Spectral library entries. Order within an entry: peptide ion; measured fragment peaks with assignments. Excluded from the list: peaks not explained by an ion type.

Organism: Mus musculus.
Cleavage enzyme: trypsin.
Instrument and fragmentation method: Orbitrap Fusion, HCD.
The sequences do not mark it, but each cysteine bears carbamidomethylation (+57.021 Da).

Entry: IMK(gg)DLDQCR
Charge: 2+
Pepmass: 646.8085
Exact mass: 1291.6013
Mass	rel. int.	Ion
175.118	16.4	y1
217.136	30.9	a2
335.153	17.6	y2
463.209	29.1	y3
487.267	12.9	b3
489.215	6.9	internal-MK(gg)D
524.743	21.4	y7^2
578.233	21.2	y4
586.282	5.7	internal-K(gg)DLD
590.269	19.4	y8^2
691.318	37.2	y5
806.346	100.0	y6
1048.481	74.6	y7
1179.528	24.3	y8
Match probability: 0.99

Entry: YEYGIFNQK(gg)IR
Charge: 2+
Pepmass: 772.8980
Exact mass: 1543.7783
Mass	rel. int.	Ion
120.081	3.9	imm(F)
136.075	56.4	imm(Y)
175.119	10.1	y1
221.092	6.6	internal-YG
261.159	1.4	internal-IF
262.117	1.6	internal-FN
265.118	39.4	a2
275.102	2.4	b2-H2O
288.202	6.5	y2
293.113	37.6	b2
334.175	6.5	internal-YGI
350.135	4.9	internal-EYG
451.749	1.3	y6-NH3^2
456.174	3.1	b3
463.220	3.1	internal-EYGI
513.197	5.9	b4
530.340	9.3	y3
545.312	1.3	y8^2
626.840	3.0	y9^2
632.311	1.2	internal-FNQK(gg)
641.376	2.7	y4-NH3
658.399	14.3	y4
755.413	6.2	y5-NH3
902.484	10.6	y6-NH3
919.510	100.0	y6
1015.571	1.3	y7-NH3
1032.592	16.6	y7
1072.587	4.8	y8-NH3
1089.615	55.1	y8
1235.654	3.3	y9-NH3
1252.679	42.7	y9
1363.708	1.5	y10-H2O
1364.690	1.4	y10-NH3
1381.716	4.1	y10
Match probability: 0.99